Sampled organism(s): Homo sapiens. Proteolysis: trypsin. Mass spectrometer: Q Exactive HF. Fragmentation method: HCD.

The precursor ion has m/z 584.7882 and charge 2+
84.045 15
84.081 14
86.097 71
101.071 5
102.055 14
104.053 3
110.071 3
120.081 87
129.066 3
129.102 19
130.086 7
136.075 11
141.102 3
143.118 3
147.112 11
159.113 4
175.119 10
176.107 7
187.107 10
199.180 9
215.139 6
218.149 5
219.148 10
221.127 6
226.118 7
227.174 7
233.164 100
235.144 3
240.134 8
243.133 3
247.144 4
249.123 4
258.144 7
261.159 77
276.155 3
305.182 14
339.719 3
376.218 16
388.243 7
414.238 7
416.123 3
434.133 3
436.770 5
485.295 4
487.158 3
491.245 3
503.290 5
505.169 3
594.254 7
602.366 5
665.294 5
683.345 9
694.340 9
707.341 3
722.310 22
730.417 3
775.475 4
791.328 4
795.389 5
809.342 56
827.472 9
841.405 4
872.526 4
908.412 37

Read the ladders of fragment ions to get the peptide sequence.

With a charge of 2+, the precursor at m/z 584.7882 amounts to 1167.562 Da as a neutral molecule.

We read the y series from the C-terminus, starting from water plus a proton (19.018):
y1 147.112: +128.094 = K
y2 218.149: +71.037 = A
y3 305.182: +87.033 = S
y4 376.218: +71.036 = A
y5 491.245: +115.027 = D
y6 594.254: +103.009 = C
y7 665.294: +71.040 = A
y8 722.310: +57.016 = G
y9 809.342: +87.032 = S
y10 908.412: +99.070 = V
Difference between MH+ and the last y ion: 260.16 = a mass that would fit F + L/I

Result: [gap 260.16]VSGACDASAK, incomplete where a mass is shown.

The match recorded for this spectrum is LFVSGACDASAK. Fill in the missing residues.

260.16: LF, 260.152 by calculation
Total: 1167.559 Da calculated, 1167.562 Da from the precursor.

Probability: 0.99
Fragment annotation: 84.08 (immonium K-NH3), 86.10 (immonium L/I), 101.07 (internal GA-CO), 120.08 (immonium F), 129.07 (internal GA), 129.10 (y1-H2O+), 130.09 (y1-NH3+), 147.11 (y1+), 159.11 (internal VS-CO), 187.11 (internal VS), 218.15 (y2+), 219.15 (internal FV-CO), 233.16 (a2+), 247.14 (internal FV), 261.16 (b2+), 305.18 (y3+), 376.22 (y4+), 491.25 (y5+), 594.25 (y6+), 665.29 (y7+), 722.31 (y8+), 791.33 (y9-H2O+), 809.34 (y9+), 908.41 (y10+)